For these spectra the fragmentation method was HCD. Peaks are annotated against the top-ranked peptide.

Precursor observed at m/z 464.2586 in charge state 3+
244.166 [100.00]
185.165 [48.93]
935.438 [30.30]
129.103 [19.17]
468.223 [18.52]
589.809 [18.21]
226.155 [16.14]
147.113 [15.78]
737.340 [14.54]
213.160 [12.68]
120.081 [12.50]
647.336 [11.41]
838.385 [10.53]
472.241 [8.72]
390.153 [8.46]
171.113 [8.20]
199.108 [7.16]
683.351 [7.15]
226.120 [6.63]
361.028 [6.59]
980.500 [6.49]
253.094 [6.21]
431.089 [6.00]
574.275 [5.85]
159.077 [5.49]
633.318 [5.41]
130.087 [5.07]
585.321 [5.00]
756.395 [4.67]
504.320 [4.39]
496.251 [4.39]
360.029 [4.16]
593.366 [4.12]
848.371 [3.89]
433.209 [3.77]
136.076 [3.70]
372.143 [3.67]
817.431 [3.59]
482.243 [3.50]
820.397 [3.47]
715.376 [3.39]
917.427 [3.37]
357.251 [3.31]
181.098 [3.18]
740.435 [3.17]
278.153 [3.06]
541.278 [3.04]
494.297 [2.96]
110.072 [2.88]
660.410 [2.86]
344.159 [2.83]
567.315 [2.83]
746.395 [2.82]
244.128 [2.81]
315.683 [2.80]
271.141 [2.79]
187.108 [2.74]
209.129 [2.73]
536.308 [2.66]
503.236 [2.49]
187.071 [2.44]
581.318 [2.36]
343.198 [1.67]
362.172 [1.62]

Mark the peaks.
147.113 y1 +K; 244.166 y2 +P; 496.251 y4 +HD; 633.318 y5 +H; 746.395 y6 +L; 817.431 y7 +A; 980.500 y8 +Y; 541.278 y9^2 +T; 589.809 y10^2 +P; 213.160 b2 +VI; 129.103 y1-H2O; 130.087 y1-NH3; 226.155 y2-H2O; 482.243 y8-NH3^2; 740.435 b7-H2O; 185.165 a2; 171.113 internal PT-CO; 181.098 internal PT-H2O; 199.108 internal PT; 253.094 internal HD; 344.159 internal PTY-H2O; 362.172 internal PTY; 390.153 internal HHD; 433.209 internal PTYA; 503.236 internal LHHD; 683.351 internal PTYALH; 110.072 immonium H; 136.076 immonium Y

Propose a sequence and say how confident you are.
VIPTYALHHDPK - 90%

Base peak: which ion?
You are looking at y2 at m/z 244.166, which corresponds to the last 2 residues (PK), charge 1+.

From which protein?
Cytochrome P450 3A5 (CYP3A5, P20815), residues 395 to 406.